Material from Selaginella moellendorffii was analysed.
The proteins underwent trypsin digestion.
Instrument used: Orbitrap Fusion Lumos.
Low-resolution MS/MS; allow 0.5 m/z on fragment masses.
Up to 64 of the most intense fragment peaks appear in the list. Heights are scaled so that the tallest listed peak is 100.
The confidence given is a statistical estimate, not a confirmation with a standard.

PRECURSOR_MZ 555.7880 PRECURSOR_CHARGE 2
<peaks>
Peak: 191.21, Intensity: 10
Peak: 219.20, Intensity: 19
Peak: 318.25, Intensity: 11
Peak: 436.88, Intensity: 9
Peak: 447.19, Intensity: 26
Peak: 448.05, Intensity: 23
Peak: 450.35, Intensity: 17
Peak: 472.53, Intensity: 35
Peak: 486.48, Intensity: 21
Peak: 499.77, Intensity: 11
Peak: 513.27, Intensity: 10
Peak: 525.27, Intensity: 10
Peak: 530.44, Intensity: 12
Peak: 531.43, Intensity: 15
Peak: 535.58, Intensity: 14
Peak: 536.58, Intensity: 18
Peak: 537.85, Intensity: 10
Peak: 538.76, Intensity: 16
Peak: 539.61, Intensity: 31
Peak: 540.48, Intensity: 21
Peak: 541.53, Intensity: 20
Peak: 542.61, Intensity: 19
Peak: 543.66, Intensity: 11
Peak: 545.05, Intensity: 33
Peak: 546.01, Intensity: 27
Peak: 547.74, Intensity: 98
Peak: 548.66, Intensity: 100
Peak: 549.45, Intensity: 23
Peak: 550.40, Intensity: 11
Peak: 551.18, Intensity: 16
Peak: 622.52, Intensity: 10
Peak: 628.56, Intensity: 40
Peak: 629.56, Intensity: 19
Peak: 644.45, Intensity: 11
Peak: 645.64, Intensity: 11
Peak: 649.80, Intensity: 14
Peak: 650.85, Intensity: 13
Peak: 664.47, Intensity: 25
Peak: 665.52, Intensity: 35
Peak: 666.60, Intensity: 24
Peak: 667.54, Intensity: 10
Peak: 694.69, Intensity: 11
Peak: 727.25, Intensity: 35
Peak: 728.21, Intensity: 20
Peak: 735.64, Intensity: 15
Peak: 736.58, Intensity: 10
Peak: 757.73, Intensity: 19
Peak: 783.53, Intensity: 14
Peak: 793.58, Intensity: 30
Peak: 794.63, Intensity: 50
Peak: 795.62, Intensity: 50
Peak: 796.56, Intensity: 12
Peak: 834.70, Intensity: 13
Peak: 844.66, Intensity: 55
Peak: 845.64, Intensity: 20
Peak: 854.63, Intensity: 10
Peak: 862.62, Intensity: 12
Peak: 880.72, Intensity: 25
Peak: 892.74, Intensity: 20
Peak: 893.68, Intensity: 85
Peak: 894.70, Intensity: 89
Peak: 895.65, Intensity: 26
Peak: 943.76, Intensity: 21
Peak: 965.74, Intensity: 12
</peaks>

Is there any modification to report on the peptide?
No.

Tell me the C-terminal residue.
Lysine (K).

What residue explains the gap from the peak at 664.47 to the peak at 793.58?
They sit 129.11 apart, and that matches glutamate (E) (residue mass 129.04).

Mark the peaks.
450.35 y4+
664.47 y6+ +TI
793.58 y7+ +E
892.74 y8+ +V
219.20 b2+ +FA
318.25 b3+ +V
530.44 b5-H2O+
191.21 a2+
447.19 b4+ or y8++
547.74 p-NH3++

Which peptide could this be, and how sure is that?
1) FAVETIESSK (confidence 98%)

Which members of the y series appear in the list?
y4, y6, y7 and y8.

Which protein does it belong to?
Protein disulfide-isomerase (SELMODRAFT_142613, D8R0G0), residues 330 to 339.

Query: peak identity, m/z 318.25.
The signal at m/z 318.25 corresponds to b3+, namely the first 3 residues (FAV), charge 1+.